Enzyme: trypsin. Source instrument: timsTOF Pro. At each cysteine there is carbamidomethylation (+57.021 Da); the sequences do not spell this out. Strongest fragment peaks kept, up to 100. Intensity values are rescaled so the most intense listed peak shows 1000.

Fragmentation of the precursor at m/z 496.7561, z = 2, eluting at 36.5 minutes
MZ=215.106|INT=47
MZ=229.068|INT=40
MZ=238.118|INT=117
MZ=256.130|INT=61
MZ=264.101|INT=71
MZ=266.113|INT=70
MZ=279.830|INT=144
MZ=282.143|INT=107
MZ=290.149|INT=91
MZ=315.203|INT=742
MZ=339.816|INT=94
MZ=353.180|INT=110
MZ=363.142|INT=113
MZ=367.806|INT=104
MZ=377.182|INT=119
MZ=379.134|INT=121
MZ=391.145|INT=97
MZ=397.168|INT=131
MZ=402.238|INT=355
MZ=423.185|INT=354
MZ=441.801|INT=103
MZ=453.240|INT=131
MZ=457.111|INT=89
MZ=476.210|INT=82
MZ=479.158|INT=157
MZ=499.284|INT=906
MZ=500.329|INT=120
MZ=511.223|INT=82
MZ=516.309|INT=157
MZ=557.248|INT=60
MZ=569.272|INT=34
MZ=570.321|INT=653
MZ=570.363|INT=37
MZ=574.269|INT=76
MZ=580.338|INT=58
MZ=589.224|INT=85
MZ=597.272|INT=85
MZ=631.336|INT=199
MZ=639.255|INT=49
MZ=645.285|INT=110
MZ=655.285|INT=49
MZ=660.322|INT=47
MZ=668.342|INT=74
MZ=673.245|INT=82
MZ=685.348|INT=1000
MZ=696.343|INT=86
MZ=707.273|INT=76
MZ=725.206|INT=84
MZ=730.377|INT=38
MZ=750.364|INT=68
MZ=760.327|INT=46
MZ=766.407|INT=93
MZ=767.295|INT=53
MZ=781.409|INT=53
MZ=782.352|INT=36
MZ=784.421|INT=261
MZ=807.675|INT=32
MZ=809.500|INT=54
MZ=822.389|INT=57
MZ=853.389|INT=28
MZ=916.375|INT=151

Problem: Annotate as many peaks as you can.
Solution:
315.203,y3 +PAK
402.238,y4 +S
499.284,y5 +P
570.321,y6 +A
685.348,y7 +D
784.421,y8 +V
423.185,b4
766.407,y8-H2O
290.149,b3-H2O
476.210,b5-H2O
238.118,int. APS-H2O
256.130,int. APS
282.143,int. PSP
353.180,int. APSP

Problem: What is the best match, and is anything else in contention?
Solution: (-17.03)-QPVDAPSPAK
Estimated confidence: 99%

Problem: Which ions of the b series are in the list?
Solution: b4.